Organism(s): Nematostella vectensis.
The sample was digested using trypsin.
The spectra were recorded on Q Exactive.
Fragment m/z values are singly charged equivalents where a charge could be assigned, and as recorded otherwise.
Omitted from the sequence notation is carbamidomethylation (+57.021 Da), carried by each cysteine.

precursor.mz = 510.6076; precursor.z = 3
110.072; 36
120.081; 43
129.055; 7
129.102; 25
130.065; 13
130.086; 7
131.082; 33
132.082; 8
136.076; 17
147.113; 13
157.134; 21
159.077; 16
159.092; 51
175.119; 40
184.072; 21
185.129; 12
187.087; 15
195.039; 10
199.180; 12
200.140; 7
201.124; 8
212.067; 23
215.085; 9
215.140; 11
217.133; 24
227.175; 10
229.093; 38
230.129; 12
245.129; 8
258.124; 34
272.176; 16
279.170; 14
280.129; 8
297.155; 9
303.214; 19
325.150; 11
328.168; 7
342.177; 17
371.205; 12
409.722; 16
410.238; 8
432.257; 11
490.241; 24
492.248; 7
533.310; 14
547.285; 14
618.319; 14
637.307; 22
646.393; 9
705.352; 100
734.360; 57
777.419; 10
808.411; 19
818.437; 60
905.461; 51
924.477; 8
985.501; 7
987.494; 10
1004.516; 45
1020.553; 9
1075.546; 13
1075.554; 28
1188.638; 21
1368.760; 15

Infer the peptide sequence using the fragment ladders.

Neutral precursor mass: 1528.801 Da, from m/z 510.6076 at charge 3+.

y series | from C-terminus | start H2O + H+ (19.018):
y1 175.119: +156.101 = R
y2 303.214: +128.095 = K
y3 432.257: +129.043 = E
y4 547.285: +115.028 = D
y5 618.319: +71.034 = A
y6 705.352: +87.033 = S
y7 818.437: +113.085 = L/I
y8 1004.516: +186.079 = W
y9 1075.554: +71.038 = A
y10 1188.638: +113.084 = L/I
From the last y ion to the whole peptide (MH+): 341.17 = a stretch of undetermined residues

b series | from N-terminus | start H+ (1.007):
b2 229.093: +228.086 = possibly M + P, or N + N
b3 342.177: +113.084 = L/I

Combined: {228.086}LLAWLSADEKR. These steps give only the mass of each gap. L stands for leucine or isoleucine, which have the same mass.

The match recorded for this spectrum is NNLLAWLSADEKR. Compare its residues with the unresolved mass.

Gap 228.086 -> NN (228.086)
Calculated mass 1528.800 Da; observed 1528.801 Da.

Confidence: 99%
Assignments:
- 705.352: y6+
- 818.437: y7+
- 159.092: imm. W
- 1004.516: y8+
- 175.119: y1+
- 229.093: b2+
- 258.124: int. AW
- 131.082: int. SA-CO
- 1075.554: y9+
- 212.067: b2-NH3+
- 157.134: int. LA-CO
- 1188.638: y10+
- 303.214: y2+
- 342.177: b3+
- 159.077: int. SA
- 409.722: y7++
- 618.319: y5+
- 547.285: y4+
- 371.205: int. LAW
- 230.129: int. AW-CO
- 199.180: int. LL-CO
- 185.129: int. LA
- 432.257: y3+
- 325.150: b3-NH3+
- 227.175: int. LL
- 987.494: y8-NH3+
- 201.124: int. LS